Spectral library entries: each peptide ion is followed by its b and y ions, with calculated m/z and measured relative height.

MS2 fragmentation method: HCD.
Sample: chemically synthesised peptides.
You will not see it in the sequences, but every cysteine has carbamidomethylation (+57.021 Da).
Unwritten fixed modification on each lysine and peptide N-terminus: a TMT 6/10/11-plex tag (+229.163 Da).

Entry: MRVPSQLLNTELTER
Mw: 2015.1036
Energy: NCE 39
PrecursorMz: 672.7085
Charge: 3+
mz_values: [175.12, 259.16, 304.16, 308.69, 357.22, 361.21, 400.74, 405.21, 464.77, 517.31, 518.29, 521.31, 577.85, 616.38, 634.87, 647.34, 685.39, 700.87, 748.38, 749.92, 750.41, 800.47, 806.46, 856.98, 862.43, 921.50, 928.52, 975.51, 1041.61, 1088.59, 1154.69, 1216.65, 1268.73, 1303.69, 1400.74, 1499.81]
intensity_values: [100, 41, 11, 4, 3, 6, 15, 15, 82, 7, 46, 61, 40, 4, 48, 20, 26, 1, 26, 48, 38, 5, 9, 3, 48, 7, 12, 30, 7, 9, 2, 3, 2, 2, 5, 1]
label: ["y1", "b2²⁺", "y2", "b3²⁺", "b4²⁺", "b1", "b5²⁺", "y3", "b6²⁺", "b2", "y4", "b7²⁺", "b8²⁺", "b3", "b9²⁺", "y5", "b10²⁺", "y12²⁺", "y6", "b11²⁺", "y13²⁺", "b5", "b12²⁺", "b13²⁺", "y7", "b14²⁺", "b6", "y8", "b7", "y9", "b8", "y10", "b9", "y11", "y12", "y13"]

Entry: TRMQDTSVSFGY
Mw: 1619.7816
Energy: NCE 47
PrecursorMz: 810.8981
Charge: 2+
mz_values: [182.08, 239.10, 331.22, 481.75, 487.32, 525.27, 618.36, 746.42, 861.45, 962.49, 1049.52]
intensity_values: [91, 40, 31, 22, 26, 29, 38, 26, 100, 22, 20]
label: ["y1", "y2", "b1", "b6²⁺", "b2", "b7²⁺", "b3", "b4", "b5", "b6", "b7"]

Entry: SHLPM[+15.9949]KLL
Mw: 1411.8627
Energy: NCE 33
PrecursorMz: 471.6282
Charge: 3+
mz_values: [132.10, 227.63, 245.19, 284.18, 317.20, 332.70, 406.22, 423.77, 454.26, 480.31, 567.35, 584.85, 602.44, 749.48, 846.53]
intensity_values: [1, 10, 4, 8, 7, 5, 9, 49, 100, 3, 57, 3, 18, 6, 10]
label: ["y1", "b2²⁺", "y2", "b3²⁺", "b1", "b4²⁺", "b5²⁺", "y5²⁺", "b2", "y6²⁺", "b3", "b6²⁺", "y3", "y4", "y5"]

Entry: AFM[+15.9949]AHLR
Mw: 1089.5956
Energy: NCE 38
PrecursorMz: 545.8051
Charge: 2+
mz_values: [175.12, 288.20, 301.21, 402.21, 448.28, 458.75, 496.30, 595.31, 643.33, 666.35, 790.40, 803.41, 916.49]
intensity_values: [100, 7, 24, 13, 10, 3, 12, 6, 9, 7, 10, 8, 8]
label: ["y1", "y2", "b1", "b5²⁺", "b2", "b6²⁺", "y4", "b3", "y5", "b4", "y6", "b5", "b6"]

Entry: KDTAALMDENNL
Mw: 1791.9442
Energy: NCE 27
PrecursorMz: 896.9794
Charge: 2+
mz_values: [246.14, 360.19, 489.23, 529.83, 587.43, 595.35, 604.26, 652.87, 702.46, 717.39, 735.30, 774.41, 803.50, 831.43, 848.38, 919.42, 945.58, 1058.66, 1091.50, 1189.70, 1304.73, 1433.77, 1547.81]
intensity_values: [7, 7, 2, 32, 6, 21, 2, 100, 23, 45, 4, 51, 4, 56, 2, 2, 16, 16, 2, 10, 9, 5, 3]
label: ["y2", "y3", "y4", "b6²⁺", "b1", "b7²⁺", "y5", "b8²⁺", "b2", "b9²⁺", "y6", "b10²⁺", "b3", "b11²⁺", "y7", "y8", "b5", "b6", "y10", "b7", "b8", "b9", "b10"]